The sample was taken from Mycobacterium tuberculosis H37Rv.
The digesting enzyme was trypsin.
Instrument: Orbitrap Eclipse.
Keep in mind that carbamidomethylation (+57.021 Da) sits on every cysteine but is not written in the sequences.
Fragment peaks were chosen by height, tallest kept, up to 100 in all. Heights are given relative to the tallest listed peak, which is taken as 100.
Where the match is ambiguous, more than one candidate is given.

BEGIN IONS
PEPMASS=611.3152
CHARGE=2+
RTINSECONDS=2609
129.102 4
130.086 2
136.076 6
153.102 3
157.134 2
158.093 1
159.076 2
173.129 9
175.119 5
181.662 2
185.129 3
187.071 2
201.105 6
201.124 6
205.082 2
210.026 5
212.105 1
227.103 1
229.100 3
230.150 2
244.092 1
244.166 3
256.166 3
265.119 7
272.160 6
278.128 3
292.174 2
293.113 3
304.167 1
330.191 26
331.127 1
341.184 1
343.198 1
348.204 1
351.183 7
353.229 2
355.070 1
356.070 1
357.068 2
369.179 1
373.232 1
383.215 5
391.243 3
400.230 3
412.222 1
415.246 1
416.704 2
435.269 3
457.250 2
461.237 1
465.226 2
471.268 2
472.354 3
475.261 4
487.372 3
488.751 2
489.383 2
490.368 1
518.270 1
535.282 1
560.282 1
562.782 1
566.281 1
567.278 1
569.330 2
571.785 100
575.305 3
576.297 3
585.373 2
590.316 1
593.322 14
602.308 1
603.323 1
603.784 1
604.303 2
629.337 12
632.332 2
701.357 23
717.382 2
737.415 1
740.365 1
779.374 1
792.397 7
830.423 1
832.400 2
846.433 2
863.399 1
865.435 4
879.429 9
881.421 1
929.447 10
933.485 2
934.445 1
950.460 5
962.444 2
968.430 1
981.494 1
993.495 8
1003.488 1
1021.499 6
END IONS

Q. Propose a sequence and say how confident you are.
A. SLAASYGTAPAGR
Conf.: 99%
Runners-up: -

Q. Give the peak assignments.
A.
629.337: y7
173.129: a2
879.429: y9
792.397: y8
136.076: imm(Y)
272.160: b3
1021.499: y11
201.124: b2
175.119: y1
950.460: y10
400.230: y4
244.166: a3
471.268: y5
158.093: y1-NH3
1003.488: y11-H2O
602.308: parent-H2O^2+
412.222: b5-H2O
343.198: b4
Another precursor seems to contribute: YEPMPESAAAR (2+, m/z 611.28): b2 293.113, y5 475.261, y6 604.303, y7 701.357, y8 832.400, y9 929.447